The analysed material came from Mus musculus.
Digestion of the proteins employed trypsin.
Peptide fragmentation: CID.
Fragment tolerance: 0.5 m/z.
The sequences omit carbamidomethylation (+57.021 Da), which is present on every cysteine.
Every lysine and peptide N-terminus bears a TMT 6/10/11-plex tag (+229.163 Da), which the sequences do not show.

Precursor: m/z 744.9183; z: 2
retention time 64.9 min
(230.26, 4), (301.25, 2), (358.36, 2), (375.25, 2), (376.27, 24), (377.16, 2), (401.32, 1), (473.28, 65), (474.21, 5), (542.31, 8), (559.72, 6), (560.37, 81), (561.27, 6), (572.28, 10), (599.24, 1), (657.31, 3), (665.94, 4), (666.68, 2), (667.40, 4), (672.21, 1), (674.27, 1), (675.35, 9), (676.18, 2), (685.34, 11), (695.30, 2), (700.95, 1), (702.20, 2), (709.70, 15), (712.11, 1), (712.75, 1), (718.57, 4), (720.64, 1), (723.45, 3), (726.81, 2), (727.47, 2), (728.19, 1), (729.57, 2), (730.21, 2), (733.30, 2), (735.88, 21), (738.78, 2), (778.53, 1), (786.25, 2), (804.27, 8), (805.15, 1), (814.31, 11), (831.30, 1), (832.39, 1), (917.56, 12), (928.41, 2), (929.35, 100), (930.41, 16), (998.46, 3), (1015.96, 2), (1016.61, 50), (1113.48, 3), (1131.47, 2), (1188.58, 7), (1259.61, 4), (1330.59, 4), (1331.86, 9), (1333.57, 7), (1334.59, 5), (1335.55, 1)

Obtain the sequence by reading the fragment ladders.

The precursor sits at m/z 744.9183 with charge 2+, so the neutral mass is 1487.822 Da.

y ions: C-terminus first, starting mass water plus a proton (19.018):
y1 376.27: +357.25 = K(+229.16)
y3 560.37: +184.10 = perhaps A + L/I, or P + S (order unknown)
y4 675.35: +114.98 = D
y5 804.27: +128.92 = E
y6 917.56: +113.29 = L/I
y7 1016.61: +99.05 = V
y8 1131.47: +114.86 = D
y9 1188.58: +57.11 = G
Gap between the last y ion and the whole peptide (MH+): 300.25 = A with the terminal +229.16

b series, read from the N-terminus, beginning at a proton (1.007):
b1 301.25: +300.24 = A with the terminal +229.16
b(n) 572.28: +271.03 = perhaps D + R (order unknown)
b(n) 685.34: +113.06 = L/I
b(n) 814.31: +128.97 = E
b(n) 929.35: +115.04 = D
Remainder from the last b ion to MH+ minus water: 541.47 = an open gap

Reading, N- to C-terminus: AGDVLED[gap 184.10]K (unresolved stretches are given as masses). L is written for L/I.

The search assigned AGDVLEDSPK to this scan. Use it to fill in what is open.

The gap of 184.10 is SP, calculated 184.085.
Peptide mass: 1487.824 Da (calculated).

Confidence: 0.99
Peaks accounted for: 376.27 [y1], 560.37 [y3], 675.35 [y4], 804.27 [y5], 917.56 [y6], 1016.61 [y7], 1131.47 [y8], 1188.58 [y9], 301.25 [b1], 572.28 [b4], 685.34 [b5], 814.31 [b6], 929.35 [b7], 542.31 [y3-H2O], 667.40 [b5-H2O], 473.28 [y2 or b3], 735.88 [precursor-H2O(2+)], 377.16 [y1 isotope], 561.27 [y3 isotope], 676.18 [y4 isotope], 805.15 [y5 isotope], 930.41 [b7 isotope]